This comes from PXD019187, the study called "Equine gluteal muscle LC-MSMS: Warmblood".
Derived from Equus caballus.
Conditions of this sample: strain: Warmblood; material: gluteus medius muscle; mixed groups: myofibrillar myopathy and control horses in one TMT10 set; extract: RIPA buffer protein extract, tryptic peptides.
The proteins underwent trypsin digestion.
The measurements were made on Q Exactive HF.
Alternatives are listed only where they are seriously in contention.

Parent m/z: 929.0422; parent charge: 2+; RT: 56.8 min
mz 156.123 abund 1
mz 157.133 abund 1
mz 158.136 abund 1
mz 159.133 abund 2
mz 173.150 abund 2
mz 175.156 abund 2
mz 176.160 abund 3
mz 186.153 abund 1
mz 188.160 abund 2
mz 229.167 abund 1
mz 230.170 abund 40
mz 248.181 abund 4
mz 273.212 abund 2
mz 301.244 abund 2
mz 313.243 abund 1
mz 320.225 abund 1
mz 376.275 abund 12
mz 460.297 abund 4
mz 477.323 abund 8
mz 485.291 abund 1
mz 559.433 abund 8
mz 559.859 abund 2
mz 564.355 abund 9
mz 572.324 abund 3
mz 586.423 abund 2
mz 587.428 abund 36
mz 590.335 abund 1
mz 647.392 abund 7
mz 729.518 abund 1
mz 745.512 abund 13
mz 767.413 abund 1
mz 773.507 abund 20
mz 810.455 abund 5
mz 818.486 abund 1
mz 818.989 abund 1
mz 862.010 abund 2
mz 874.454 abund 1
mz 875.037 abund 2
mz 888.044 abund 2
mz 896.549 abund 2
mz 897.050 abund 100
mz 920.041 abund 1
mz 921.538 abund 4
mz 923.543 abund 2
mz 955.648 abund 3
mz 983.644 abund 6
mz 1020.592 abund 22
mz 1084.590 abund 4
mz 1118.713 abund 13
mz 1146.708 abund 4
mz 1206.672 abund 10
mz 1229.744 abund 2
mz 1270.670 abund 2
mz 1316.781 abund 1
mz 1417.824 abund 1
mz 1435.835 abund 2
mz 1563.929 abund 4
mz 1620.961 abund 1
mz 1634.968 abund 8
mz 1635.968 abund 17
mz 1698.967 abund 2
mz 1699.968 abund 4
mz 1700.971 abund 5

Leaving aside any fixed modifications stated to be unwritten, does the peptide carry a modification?
Yes. Mods: a TMT 6/10/11-plex tag on the N-terminus, a TMT 6/10/11-plex tag on K1, oxidation on M6 and a TMT 6/10/11-plex tag on K9.

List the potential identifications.
1. (tmt)-K(tmt)WPLYM(ox)STK(tmt) (secure, 99%)

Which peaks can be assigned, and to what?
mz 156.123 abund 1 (n/a)
mz 157.133 abund 1 (n/a)
mz 158.136 abund 1 (n/a)
mz 159.133 abund 2 (n/a)
mz 173.150 abund 2 (n/a)
mz 175.156 abund 2 (n/a)
mz 176.160 abund 3 (n/a)
mz 186.153 abund 1 (n/a)
mz 188.160 abund 2 (n/a)
mz 229.167 abund 1 (n/a)
mz 230.170 abund 40 (intact tag)
mz 248.181 abund 4 (n/a)
mz 273.212 abund 2 (n/a)
mz 301.244 abund 2 (n/a)
mz 313.243 abund 1 (n/a)
mz 320.225 abund 1 (n/a)
mz 376.275 abund 12 (y1)
mz 460.297 abund 4 (y2-NH3)
mz 477.323 abund 8 (y2)
mz 485.291 abund 1 (n/a)
mz 559.433 abund 8 (a1)
mz 559.859 abund 2 (n/a)
mz 564.355 abund 9 (y3)
mz 572.324 abund 3 (n/a)
mz 586.423 abund 2 (n/a)
mz 587.428 abund 36 (b1)
mz 590.335 abund 1 (n/a)
mz 647.392 abund 7 (y4-CH4SO)
mz 729.518 abund 1 (n/a)
mz 745.512 abund 13 (a2)
mz 767.413 abund 1 (n/a)
mz 773.507 abund 20 (b2)
mz 810.455 abund 5 (y5-CH4SO)
mz 818.486 abund 1 (n/a)
mz 818.989 abund 1 (n/a)
mz 862.010 abund 2 (n/a)
mz 874.454 abund 1 (y5)
mz 875.037 abund 2 (n/a)
mz 888.044 abund 2 (n/a)
mz 896.549 abund 2 (n/a)
mz 897.050 abund 100 (parent-CH4SO++)
mz 920.041 abund 1 (parent-H2O++)
mz 921.538 abund 4 (n/a)
mz 923.543 abund 2 (y6-CH4SO)
mz 955.648 abund 3 (a4)
mz 983.644 abund 6 (b4)
mz 1020.592 abund 22 (y7-CH4SO)
mz 1084.590 abund 4 (y7)
mz 1118.713 abund 13 (a5)
mz 1146.708 abund 4 (b5)
mz 1206.672 abund 10 (y8-CH4SO)
mz 1229.744 abund 2 (b6-CH4SO)
mz 1270.670 abund 2 (y8)
mz 1316.781 abund 1 (b7-CH4SO)
mz 1417.824 abund 1 (b8-CH4SO)
mz 1435.835 abund 2 (n/a)
mz 1563.929 abund 4 (n/a)
mz 1620.961 abund 1 (n/a)
mz 1634.968 abund 8 (n/a)
mz 1635.968 abund 17 (n/a)
mz 1698.967 abund 2 (n/a)
mz 1699.968 abund 4 (n/a)
mz 1700.971 abund 5 (n/a)

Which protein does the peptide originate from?
Isocitrate dehydrogenase [NADP] (IDH2, A0A5F5PUT8), residues 263 to 271.

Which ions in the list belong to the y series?
y1, y2, y3, y5, y7 and y8.

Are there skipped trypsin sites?
1 found, after K1.